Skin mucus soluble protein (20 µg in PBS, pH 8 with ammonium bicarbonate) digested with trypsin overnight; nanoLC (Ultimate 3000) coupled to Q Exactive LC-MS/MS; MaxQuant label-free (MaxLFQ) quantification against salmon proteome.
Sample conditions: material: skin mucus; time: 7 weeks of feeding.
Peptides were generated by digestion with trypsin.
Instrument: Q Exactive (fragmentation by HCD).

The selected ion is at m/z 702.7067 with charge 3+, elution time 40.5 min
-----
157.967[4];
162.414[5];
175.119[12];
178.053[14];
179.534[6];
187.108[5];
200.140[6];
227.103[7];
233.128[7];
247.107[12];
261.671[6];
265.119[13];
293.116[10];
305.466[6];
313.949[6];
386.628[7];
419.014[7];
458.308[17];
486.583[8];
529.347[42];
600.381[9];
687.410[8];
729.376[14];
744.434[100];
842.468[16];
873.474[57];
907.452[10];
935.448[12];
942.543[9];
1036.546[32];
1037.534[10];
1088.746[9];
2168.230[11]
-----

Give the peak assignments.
[(175.119, "y1"), (187.108, "internal SV"), (458.308, "y4"), (529.347, "y5"), (600.381, "y6"), (687.410, "y7"), (729.376, "b7"), (744.434, "y8"), (842.468, "b8"), (873.474, "y9"), (1036.546, "y10")]

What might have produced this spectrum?
VKGESVELVEYEGSAAGLIR, 99%

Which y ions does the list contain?
y1, y4, y5, y6, y7, y8, y9 and y10.

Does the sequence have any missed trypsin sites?
After K2; 1 in total.

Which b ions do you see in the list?
b7 and b8.

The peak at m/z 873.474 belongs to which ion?
Peak m/z 873.474 -> y9: the last 9 residues (EGSAAGLIR), charge 1+.